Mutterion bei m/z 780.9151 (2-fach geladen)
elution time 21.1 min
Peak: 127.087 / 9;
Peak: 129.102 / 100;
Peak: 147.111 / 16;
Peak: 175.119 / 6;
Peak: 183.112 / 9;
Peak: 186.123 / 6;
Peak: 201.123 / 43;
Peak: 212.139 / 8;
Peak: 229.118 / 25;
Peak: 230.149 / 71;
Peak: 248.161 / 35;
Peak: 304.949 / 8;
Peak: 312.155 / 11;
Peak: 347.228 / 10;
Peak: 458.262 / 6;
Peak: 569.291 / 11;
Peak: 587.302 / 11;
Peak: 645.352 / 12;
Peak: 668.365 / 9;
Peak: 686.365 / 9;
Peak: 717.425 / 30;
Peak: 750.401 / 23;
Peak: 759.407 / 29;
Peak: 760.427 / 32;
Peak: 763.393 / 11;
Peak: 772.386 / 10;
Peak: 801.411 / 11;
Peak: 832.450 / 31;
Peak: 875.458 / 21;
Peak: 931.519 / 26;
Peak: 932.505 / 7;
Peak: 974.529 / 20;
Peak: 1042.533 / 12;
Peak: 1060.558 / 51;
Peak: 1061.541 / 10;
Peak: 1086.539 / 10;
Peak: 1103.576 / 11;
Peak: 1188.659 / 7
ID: EVTKEVDGQGK(+43.01)VTK
How sure: 85%
Mods: carbamylation on K11 | Calculated mass: 1559.8155 Da | Share of listed intensity explained: 60% | Measured neutral mass: 1559.816 Da | Order taken from the database: E1-V2, T3-K4, G8-K11
What each peak is: 147.111: y1, 248.161: y2, 347.228: y3, 760.427: y7, 875.458: y8, 974.529: y9, 1103.576: y10, 229.118: b2, 458.262: b4, 587.302: b5, 686.365: b6, 801.411: b7, 129.102: y1-H2O, 230.149: y2-H2O, 1086.539: y10-NH3, 312.155: b3-H2O, 569.291: b5-H2O, 668.365: b6-H2O, 201.123: a2

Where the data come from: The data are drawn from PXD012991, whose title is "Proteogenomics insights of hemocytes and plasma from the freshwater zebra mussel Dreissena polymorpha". The analysed material came from Dreissena polymorpha. The protein sample was treated with trypsin for digestion. Instrument used: Q Exactive.